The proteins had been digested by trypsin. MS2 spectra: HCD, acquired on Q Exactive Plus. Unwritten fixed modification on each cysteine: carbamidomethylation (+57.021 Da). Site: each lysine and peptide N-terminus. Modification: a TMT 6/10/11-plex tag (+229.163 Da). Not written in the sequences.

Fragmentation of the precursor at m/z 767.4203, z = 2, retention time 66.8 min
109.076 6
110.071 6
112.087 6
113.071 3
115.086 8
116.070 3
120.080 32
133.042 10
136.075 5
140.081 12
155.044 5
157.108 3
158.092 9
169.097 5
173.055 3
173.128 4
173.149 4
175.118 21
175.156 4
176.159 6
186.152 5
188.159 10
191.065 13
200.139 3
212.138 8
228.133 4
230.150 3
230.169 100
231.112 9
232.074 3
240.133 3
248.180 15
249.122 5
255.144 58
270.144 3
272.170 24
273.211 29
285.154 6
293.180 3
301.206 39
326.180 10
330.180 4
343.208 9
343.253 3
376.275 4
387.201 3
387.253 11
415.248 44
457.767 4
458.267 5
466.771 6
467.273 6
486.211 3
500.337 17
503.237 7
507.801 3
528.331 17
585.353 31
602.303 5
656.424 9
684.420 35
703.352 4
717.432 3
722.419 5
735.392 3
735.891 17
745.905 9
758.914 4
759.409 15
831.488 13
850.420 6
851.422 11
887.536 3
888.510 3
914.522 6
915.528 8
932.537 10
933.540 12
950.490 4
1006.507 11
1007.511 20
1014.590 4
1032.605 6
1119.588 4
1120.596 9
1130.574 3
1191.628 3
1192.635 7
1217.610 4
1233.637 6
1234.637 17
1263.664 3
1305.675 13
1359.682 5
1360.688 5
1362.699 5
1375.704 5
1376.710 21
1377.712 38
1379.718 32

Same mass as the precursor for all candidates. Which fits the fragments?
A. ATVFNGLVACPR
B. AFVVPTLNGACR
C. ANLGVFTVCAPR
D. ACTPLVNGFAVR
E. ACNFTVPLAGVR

C
Ion types: b and y; matched: 7 for A, 3 for B, 18 for C, 3 for D and 3 for E.

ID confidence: 0.99
Assigned peaks: R-NH3 immonium 112.087; F immonium 120.080; C(cam) immonium 133.042; y_1-H2O 157.108; y_1-NH3 158.092; AP internal 169.097; y_1 175.118; NL-CO internal 200.139; NL internal 228.133; whole tag 230.169; FT-H2O internal 231.112; CA internal 232.074; FT internal 249.122; y_2-NH3 255.144; y_2 272.170; a_1 273.211; NLG internal 285.154; b_1 301.206; y_3-NH3 326.180; y_3 343.208; a_2 387.253; b_2 415.248; y_4-NH3 486.211; a_3 500.337; y_4 503.237; b_3 528.331; b_4 585.353; y_5 602.303; a_5 656.424; b_5 684.420; y_6 703.352; p-NH3(2+) 758.914; b_6 831.488; y_7 850.420; b_7-H2O 914.522; b_7 932.537; y_9 1006.507; y_10 1119.588; b_9 1191.628; y_11 1233.637